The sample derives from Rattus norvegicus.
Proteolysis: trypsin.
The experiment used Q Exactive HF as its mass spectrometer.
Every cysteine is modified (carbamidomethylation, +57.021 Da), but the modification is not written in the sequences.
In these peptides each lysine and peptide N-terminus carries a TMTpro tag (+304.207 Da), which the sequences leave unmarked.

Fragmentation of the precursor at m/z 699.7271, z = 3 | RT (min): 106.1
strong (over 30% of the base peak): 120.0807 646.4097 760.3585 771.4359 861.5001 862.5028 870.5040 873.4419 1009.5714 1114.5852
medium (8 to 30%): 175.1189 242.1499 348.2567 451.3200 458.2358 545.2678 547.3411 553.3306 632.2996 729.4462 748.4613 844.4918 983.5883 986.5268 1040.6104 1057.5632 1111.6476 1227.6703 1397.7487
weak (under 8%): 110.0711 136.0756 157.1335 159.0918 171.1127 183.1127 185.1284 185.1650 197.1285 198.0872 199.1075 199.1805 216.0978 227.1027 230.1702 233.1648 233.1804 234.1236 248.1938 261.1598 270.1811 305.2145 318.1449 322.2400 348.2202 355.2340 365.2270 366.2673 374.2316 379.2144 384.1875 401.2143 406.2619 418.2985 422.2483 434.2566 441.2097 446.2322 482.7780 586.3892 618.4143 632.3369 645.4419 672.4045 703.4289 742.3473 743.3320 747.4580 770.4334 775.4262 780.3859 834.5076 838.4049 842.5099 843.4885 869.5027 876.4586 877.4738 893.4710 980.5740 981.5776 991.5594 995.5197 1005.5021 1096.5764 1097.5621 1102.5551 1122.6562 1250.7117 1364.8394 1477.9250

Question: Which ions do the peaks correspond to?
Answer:
- Imm-F, 120.08
- AL-28 internal, 157.13
- AV internal, 171.11
- y1, 175.12
- AL internal, 185.13
- QS-18 internal, 198.09
- PE-28 internal, 199.11
- QS internal, 216.10
- PE internal, 227.10
- LQ internal, 242.15
- VIG internal, 270.18
- tag ion, 305.21
- LLQ internal, 355.23
- y3-17, 384.19
- y3, 401.21
- b1, 406.26
- y4-17, 441.21
- y4, 458.24
- y5, 545.27
- b2, 553.33
- y6, 632.30
- a3, 672.40
- y7-18, 742.35
- y7-17, 743.33
- y7, 760.36
- b4, 771.44
- a5, 842.51
- b5, 870.50
- y8, 873.44
- b6, 983.59
- y9, 986.53
- b7, 1040.61
- y10, 1057.56
- y11-18, 1096.58
- y11-17, 1097.56
- b8, 1111.65
- y11, 1114.59
- y12, 1227.67

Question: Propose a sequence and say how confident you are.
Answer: TFFAVIGALLQSSGPER
Estimated confidence: 99%

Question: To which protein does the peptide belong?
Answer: Large ribosomal subunit protein mL44 (Mrpl44, A6JW80), residues 194 to 210.

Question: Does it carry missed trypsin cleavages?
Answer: None were missed.